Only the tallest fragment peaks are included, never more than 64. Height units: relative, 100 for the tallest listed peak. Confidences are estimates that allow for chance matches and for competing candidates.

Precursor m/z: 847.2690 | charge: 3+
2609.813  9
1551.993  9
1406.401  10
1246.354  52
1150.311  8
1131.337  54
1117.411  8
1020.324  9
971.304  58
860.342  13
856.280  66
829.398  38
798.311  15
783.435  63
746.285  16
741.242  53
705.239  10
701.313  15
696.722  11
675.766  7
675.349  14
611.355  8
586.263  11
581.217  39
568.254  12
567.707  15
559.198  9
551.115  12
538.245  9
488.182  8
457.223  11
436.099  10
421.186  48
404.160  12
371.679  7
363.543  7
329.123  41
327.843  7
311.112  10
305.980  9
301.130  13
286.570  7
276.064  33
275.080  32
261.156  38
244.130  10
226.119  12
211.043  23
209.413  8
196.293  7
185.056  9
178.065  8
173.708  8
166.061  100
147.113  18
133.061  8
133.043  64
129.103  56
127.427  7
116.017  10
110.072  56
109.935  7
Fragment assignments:
* 166.061 = b1
* 856.280 = y6
* 133.043 = imm(C(cam))
* 971.304 = y7
* 110.072 = imm(H)
* 129.103 = y1-H2O
* 1131.337 = y8
* 741.242 = y5
* 1246.354 = y9
* 421.186 = y3
* 329.123 = b2
* 581.217 = y4
* 261.156 = y2
* 276.064 = internal C[+57.0215]D
* 275.080 = internal C[+57.0215]N
* 147.113 = y1
* 746.285 = b5
* 567.707 = b8++
* 301.130 = a2
* 860.342 = b6
* 404.160 = y3-NH3
* 568.254 = b4-H2O
* 586.263 = b4
* 457.223 = b3
* 696.722 = b10-NH3++
* 311.112 = b2-H2O
* 1406.401 = y10
* 705.239 = b10++
* 436.099 = internal C[+57.0215]DC[+57.0215]
* 244.130 = y2-NH3
* 559.198 = b8-NH3++
Sequence: [+27.9949]-HYKEC[+57.0215]NC[+57.0215]NC[+57.0215]DC[+57.0215]DDC[+57.0215]C[+57.0215]C[+57.0215]NK (very likely)
Modified residues: formylation on the N-terminus, carbamidomethylation on C5, carbamidomethylation on C7, carbamidomethylation on C9, carbamidomethylation on C11, carbamidomethylation on C14, carbamidomethylation on C15 and carbamidomethylation on C16
Formula: C92H138N32O39S7
Monoisotopic mass: 2538.7844 Da
Bond coverage: 16 of 17
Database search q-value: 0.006
Protein's organism: Clostridioides difficile
Neutral mass: 2538.785 Da

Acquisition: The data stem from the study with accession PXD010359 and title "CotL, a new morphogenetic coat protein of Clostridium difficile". The origin of the sample is Clostridioides difficile 630. Recorded for this sample: strain: 630; material: spores; extract: total spore proteins, urea 8 M. Protease for the digest: trypsin. Data were collected with HCD fragmentation on Q Exactive HF.